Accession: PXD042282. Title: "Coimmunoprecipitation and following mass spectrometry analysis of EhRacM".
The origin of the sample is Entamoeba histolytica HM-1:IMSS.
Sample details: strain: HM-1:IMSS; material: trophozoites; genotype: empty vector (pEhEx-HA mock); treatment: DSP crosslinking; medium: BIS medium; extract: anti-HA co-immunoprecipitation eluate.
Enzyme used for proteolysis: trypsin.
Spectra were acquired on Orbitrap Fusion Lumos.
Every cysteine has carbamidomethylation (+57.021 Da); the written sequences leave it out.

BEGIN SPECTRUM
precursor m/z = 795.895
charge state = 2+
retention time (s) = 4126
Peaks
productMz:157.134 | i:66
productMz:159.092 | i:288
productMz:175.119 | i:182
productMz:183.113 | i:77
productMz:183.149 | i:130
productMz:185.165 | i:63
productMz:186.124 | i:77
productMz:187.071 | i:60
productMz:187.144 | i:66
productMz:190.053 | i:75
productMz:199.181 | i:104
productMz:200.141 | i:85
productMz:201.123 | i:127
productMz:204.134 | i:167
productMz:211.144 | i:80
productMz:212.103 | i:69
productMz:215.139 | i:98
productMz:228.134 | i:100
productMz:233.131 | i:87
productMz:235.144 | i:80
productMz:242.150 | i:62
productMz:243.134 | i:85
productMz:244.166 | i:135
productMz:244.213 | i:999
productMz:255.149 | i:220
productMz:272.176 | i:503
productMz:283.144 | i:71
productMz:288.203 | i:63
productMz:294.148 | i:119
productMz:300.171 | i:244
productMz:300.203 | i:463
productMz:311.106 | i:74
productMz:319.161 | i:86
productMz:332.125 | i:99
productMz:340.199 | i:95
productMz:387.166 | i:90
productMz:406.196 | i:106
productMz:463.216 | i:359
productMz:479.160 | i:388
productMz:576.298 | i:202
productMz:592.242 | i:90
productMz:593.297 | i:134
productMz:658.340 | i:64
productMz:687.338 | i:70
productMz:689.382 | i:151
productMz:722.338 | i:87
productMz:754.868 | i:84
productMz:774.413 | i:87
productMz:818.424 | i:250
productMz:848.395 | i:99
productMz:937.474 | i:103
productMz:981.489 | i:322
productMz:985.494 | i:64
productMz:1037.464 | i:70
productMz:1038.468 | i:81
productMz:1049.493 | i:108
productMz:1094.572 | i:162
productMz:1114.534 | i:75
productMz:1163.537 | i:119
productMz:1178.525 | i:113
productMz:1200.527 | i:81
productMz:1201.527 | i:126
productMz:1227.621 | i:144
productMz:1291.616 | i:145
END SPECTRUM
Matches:
1. WLLENNVEGLEM[Oxidation]K (0.99)
Mods: oxidation on M12 | Chemical formula: C70H111N17O23S | Monoisotopic mass: 1589.7759 Da | Explained intensity: 22% | Bond coverage: 6 of 12 | From protein: HECT-type E3 ubiquitin transferase (EHI_104570, C4LZ66) | Taxon: Entamoeba histolytica | Precursor neutral mass: 1589.775 Da | Order not shown by the fragments: W1-L2, N5-V7, G9-E11, M12-K13
Ions assigned: 294.15 is y2, 593.30 is y5, 722.34 is y6, 1049.49 is y9, 1178.53 is y10, 1291.62 is y11, 300.17 is b2, 658.34 is y6-CH4SO, 985.49 is y9-CH4SO, 1114.53 is y10-CH4SO, 1227.62 is y11-CH4SO, 272.18 is a2, 159.09 is immonium W